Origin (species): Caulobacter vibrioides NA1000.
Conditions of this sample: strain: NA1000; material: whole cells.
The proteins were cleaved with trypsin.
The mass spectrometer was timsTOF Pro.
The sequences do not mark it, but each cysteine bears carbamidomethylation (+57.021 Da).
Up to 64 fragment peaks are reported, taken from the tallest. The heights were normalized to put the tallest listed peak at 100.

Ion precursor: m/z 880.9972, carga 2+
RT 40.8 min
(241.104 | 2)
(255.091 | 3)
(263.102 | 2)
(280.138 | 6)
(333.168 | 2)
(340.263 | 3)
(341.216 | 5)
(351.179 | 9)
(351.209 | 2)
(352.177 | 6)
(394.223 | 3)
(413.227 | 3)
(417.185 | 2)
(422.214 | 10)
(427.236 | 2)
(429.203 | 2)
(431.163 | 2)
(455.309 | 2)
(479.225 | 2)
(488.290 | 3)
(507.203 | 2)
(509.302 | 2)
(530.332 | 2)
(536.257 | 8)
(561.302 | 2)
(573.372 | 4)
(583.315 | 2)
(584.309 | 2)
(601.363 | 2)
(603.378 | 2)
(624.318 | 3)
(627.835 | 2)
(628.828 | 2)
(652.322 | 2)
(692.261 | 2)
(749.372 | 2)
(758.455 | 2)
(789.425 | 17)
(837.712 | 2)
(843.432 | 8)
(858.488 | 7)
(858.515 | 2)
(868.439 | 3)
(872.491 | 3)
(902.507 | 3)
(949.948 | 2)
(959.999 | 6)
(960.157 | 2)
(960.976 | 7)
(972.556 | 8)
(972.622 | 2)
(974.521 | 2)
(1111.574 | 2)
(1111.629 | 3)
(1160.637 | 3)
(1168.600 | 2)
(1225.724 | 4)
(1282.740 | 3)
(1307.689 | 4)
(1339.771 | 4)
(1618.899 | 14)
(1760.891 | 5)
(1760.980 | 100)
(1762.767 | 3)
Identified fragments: 280.138 (b3), 333.168 (b4-H2O), 351.179 (b4), 422.214 (b5), 536.257 (b7), 789.425 (y7), 872.491 (precursor-NH3 2+), 902.507 (y8), 972.556 (b11), 1225.724 (y11), 1282.740 (y12), 1339.771 (y13), 1618.899 (y16), 1760.980 (precursor)
Best match: AAHAAGGPLLIPAFAVER - strong, 90%
Mods: none; Formula: C81H129N23O21; Bond coverage: 8 of 17; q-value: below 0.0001; Neutral mass: 1759.980 Da